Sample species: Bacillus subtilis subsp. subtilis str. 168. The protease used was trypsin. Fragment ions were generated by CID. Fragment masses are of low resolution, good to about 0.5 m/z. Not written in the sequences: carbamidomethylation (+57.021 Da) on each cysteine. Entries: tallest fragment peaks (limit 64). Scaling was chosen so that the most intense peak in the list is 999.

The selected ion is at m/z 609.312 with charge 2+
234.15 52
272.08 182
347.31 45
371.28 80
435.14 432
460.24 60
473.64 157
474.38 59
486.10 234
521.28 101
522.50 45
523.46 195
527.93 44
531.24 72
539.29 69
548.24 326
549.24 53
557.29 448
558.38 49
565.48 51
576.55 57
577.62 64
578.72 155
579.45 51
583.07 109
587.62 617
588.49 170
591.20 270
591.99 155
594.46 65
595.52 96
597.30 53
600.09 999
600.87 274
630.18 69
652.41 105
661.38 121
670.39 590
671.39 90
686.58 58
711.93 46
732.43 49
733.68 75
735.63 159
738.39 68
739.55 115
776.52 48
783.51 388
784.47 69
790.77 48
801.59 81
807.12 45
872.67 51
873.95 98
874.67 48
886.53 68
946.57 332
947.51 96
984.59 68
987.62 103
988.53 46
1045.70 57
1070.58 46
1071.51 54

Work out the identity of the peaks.
234.15 = y2 +SK; 371.28 = y3 +H; 557.29 = y5 +AD; 670.39 = y6 +L; 783.51 = y7 +L; 946.57 = y8 +Y; 1045.70 = y9 +V; 523.46 = y9²⁺; 272.08 = b2 +[+43.0058]-EV; 435.14 = b3 +Y; 548.24 = b4 +L; 661.38 = b5 +L; 732.43 = b6 +A; 984.59 = b8 +DH; 1071.51 = b9 +S; 539.29 = y5-H2O; 652.41 = y6-H2O; 600.09 = precursor-H2O²⁺; 549.24 = b4 isotope; 558.38 = y5 isotope; 671.39 = y6 isotope; 784.47 = y7 isotope; 947.51 = y8 isotope

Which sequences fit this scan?
[+43.0058]-EVYLLADHSK
ID confidence: strong

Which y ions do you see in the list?
y2, y3, y5, y6, y7, y8 and y9.

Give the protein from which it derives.
HTH-type transcriptional regulator IolR (iolR, P46337), residues 200 to 209.